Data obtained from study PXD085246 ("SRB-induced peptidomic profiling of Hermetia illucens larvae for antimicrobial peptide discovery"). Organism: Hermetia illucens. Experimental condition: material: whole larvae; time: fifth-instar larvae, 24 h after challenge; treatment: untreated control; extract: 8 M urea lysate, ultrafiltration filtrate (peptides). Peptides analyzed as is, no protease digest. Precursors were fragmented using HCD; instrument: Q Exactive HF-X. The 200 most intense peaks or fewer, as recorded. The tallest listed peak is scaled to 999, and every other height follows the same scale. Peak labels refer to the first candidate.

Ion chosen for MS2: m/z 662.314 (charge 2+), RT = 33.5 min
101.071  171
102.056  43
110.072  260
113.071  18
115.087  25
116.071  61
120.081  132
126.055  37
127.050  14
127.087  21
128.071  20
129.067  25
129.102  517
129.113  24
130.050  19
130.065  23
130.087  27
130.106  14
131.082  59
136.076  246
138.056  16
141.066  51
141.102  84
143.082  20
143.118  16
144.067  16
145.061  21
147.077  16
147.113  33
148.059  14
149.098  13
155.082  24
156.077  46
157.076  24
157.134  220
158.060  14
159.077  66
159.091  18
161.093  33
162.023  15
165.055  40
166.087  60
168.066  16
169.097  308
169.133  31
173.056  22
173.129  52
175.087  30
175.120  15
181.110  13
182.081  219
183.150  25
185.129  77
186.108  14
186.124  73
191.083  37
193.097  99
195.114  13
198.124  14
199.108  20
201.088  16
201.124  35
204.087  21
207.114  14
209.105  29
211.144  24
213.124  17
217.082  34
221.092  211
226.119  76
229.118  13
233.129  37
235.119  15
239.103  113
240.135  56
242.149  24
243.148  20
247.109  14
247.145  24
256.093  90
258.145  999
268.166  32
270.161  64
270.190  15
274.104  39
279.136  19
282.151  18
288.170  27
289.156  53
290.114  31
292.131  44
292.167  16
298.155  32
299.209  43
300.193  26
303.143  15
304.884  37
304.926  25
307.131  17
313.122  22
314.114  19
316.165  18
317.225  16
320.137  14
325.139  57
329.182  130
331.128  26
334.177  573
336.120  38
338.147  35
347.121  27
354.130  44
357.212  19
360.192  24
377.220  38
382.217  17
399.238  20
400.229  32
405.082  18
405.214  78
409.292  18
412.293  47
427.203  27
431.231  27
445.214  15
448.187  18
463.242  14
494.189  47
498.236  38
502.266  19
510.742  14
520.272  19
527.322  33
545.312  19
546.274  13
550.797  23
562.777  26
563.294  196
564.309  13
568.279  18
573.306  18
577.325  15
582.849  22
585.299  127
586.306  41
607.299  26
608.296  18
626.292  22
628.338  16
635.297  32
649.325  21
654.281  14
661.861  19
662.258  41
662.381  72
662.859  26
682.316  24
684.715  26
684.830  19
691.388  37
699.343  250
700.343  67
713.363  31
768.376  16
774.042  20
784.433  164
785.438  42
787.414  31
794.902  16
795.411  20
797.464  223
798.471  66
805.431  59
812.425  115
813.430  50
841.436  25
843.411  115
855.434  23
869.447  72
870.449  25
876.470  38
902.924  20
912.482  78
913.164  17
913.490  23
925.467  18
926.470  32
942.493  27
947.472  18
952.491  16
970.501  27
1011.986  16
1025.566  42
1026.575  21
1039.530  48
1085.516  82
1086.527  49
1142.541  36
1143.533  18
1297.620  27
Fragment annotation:
- 182.081: y1 +Y
- 239.103: y2 +G
- 354.130: y3 +D
- 270.190: b2 +RL
- 399.238: b3 +E
- 585.299: b5 +AD
- 699.343: b6 +N
- 812.425: b7 +I
- 869.447: b8 +G
- 970.501: b9 +T
- 1085.516: b10 +D
- 1142.541: b11 +G
- 221.092: y2-H2O
- 336.120: y3-H2O
- 494.189: y5-H2O
- 568.279: b5-NH3
- 682.316: b6-NH3
- 952.491: b9-H2O
- 562.777: b11-H2O++
- 129.113: a1
- 784.433: a7
- 102.056: imm. E
- 136.076: imm. Y
- 586.306: b5 13C
- 700.343: b6 13C
- 785.438: a7 13C
- 813.430: b7 13C
- 870.449: b8 13C
- 1086.527: b10 13C
Potential peptides: {"RLEADNIGTDGY": "confident, 99%"}
Formula: C55H86N16O22
Explained intensity: 21%
Source protein: Uncharacterized protein (HERILL_LOCUS6160, A0A7R8UMF6)
Protein positions: 29-40
Species: Hermetia illucens
Observed mass: 1322.613 Da
Order not fixed by the main ion series: R1-L2, A4-D5